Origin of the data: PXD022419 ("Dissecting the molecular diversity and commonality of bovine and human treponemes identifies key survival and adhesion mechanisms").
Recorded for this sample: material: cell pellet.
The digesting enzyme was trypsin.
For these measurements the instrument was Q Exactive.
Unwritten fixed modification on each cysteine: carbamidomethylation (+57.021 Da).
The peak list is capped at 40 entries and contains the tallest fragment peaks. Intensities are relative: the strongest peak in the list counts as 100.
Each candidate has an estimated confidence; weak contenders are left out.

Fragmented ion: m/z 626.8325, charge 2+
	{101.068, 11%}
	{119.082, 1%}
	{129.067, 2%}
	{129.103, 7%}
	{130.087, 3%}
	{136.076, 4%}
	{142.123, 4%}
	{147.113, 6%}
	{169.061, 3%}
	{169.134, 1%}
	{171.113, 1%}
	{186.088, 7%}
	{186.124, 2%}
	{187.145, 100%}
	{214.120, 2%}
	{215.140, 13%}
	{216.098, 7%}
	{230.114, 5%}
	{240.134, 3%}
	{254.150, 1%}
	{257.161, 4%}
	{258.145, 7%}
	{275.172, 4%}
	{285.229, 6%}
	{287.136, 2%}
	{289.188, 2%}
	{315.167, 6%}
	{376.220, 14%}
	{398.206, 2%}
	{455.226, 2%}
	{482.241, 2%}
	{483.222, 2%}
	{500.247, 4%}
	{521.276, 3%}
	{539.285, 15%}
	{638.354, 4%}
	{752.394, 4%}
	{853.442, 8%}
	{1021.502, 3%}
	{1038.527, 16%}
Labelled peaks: y1 (147.113), y2 (275.172), y3 (376.220), y4 (539.285), y5 (638.354), y6 (752.394), y7 (853.442), y9 (1038.527), b2 (215.140), y1-H2O (129.103), y1-NH3 (130.087), y2-H2O (257.161), y2-NH3 (258.145), y4-H2O (521.276), y9-NH3 (1021.502), b3-H2O (254.150), a2 (187.145), LG internal (171.113), GQ internal (186.088), NV-CO internal (186.124), NV internal (214.120), TN internal (216.098), QT internal (230.114), GQT internal (287.136), TNV internal (315.167), Y immonium (136.076)
Top candidate: TLGQTNVYTQK (0.99)
Error: +3.6 ppm
Matched intensity: 85%
Cleavages seen: 8 of 10
Protein: Flagellin (HMPREF9195_01236, A0AA87NQR5)
Location: 15-25
Observed mass: 1251.650 Da
Residues whose order the peaks leave open: T1-L2, G3-Q4